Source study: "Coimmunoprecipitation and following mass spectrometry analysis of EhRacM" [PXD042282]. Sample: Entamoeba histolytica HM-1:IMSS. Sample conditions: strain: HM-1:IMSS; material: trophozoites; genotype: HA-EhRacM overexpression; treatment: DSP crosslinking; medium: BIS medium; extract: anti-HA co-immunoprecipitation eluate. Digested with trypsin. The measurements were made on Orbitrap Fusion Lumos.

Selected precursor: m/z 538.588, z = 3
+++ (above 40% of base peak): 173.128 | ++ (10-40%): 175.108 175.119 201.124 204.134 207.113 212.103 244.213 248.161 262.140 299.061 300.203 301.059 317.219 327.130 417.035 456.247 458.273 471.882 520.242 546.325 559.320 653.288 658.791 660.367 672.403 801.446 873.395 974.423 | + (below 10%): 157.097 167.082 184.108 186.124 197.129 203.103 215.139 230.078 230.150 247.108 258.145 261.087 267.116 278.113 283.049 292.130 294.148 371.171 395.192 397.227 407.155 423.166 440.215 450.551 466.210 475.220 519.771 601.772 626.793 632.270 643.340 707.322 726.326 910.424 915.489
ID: SLPNDLTESHPEM[Oxidation]K [almost certain, 99%]
Formula: C67H108N18O26S
Share of listed intensity explained: 35%
Cleavages seen: 6 of 13
Precursor neutral mass: 1612.742 Da
Residues whose order the peaks leave open: S1-L2, D5-L6, T7-H10, P11-E12, M13-K14
Fragment matches:
294.148,y_2
520.242,y_4
974.423,y_8
601.772,y_10++
658.791,y_11++
707.322,y_12++
471.882,y_12+++
201.124,b_2
230.150,y_2-CH4SO
456.247,y_4-CH4SO
726.326,y_6-H2O
910.424,y_8-CH4SO
626.793,y_11-CH4SO++
395.192,b_4-NH3
173.128,a_2
327.130,internal PND
440.215,internal LPND